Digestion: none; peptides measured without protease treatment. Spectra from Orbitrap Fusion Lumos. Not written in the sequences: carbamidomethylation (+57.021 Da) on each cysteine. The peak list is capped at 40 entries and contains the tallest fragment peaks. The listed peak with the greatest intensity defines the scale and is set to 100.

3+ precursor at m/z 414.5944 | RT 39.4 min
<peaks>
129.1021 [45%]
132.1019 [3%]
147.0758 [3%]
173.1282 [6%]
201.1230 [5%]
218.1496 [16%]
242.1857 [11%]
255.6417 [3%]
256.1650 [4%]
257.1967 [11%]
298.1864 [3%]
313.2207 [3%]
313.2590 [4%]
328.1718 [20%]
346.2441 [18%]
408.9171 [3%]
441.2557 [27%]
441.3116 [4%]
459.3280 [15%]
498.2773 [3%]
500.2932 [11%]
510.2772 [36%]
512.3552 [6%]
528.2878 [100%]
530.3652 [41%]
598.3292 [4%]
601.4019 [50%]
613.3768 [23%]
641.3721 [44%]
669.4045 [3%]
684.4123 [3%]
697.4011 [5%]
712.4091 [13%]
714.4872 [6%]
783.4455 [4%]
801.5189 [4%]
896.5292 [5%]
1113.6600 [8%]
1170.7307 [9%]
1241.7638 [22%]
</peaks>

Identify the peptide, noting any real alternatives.
RNGLSLAALKKA
P(correct): 99%

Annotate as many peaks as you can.
| m/z | ion |
|---|---|
| 201.1230 | y2-17 |
| 218.1496 | y2 |
| 242.1857 | int LK |
| 255.6417 | b5-18(2+) |
| 256.1650 | int LAA |
| 257.1967 | int KK |
| 313.2207 | int ALK |
| 328.1718 | b3 |
| 346.2441 | y3 |
| 408.9171 | prec-17(3+) |
| 441.2557 | b4 |
| 459.3280 | y4 |
| 500.2932 | a5 |
| 510.2772 | b5-18 |
| 528.2878 | b5 |
| 530.3652 | y5 |
| 601.4019 | y6 |
| 613.3768 | a6 |
| 641.3721 | b6 |
| 684.4123 | a7 |
| 712.4091 | b7 |
| 714.4872 | y7 |
| 783.4455 | b8 |
| 801.5189 | y8 |
| 896.5292 | b9 |
| 1241.7638 | prec |

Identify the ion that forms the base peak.
It is b5 at m/z 528.2878: the first 5 residues (RNGLS), charge 1+.